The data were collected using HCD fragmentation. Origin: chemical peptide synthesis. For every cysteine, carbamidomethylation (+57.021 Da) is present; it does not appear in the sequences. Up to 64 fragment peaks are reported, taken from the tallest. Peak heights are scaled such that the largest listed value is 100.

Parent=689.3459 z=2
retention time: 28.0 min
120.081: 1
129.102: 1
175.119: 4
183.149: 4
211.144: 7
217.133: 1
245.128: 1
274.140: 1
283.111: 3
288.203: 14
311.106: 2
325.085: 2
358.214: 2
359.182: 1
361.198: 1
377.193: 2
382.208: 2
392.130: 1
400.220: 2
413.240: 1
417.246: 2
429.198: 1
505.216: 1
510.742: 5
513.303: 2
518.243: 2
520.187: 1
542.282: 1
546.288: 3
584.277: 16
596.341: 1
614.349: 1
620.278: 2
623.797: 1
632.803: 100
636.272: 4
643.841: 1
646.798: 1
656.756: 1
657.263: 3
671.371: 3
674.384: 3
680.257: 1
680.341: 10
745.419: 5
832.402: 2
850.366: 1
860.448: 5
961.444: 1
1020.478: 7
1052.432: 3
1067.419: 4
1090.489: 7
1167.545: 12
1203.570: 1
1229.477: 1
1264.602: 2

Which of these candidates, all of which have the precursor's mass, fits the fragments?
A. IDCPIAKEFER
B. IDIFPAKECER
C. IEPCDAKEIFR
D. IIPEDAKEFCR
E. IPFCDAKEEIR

Selected: E, IPFCDAKEEIR. How many b and y ions does each candidate match? 4 for A, 4 for B, 4 for C, 4 for D and 20 for E.

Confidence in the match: 99%
Fragment matches: 175.119 -> y1 | 288.203 -> y2 | 417.246 -> y3 | 546.288 -> y4 | 674.384 -> y5 | 745.419 -> y6 | 860.448 -> y7 | 1020.478 -> y8 | 510.742 -> y8²⁺ | 1167.545 -> y9 | 584.277 -> y9²⁺ | 1264.602 -> y10 | 632.803 -> y10²⁺ | 211.144 -> b2 | 358.214 -> b3 | 518.243 -> b4 | 832.402 -> b7 | 961.444 -> b8 | 1090.489 -> b9 | 1203.570 -> b10 | 400.220 -> y3-NH3 | 623.797 -> y10-H2O²⁺ | 183.149 -> a2 | 680.341 -> precursor-H2O²⁺ | 217.133 -> int PF-CO | 245.128 -> int PF | 520.187 -> int PFCD | 120.081 -> imm F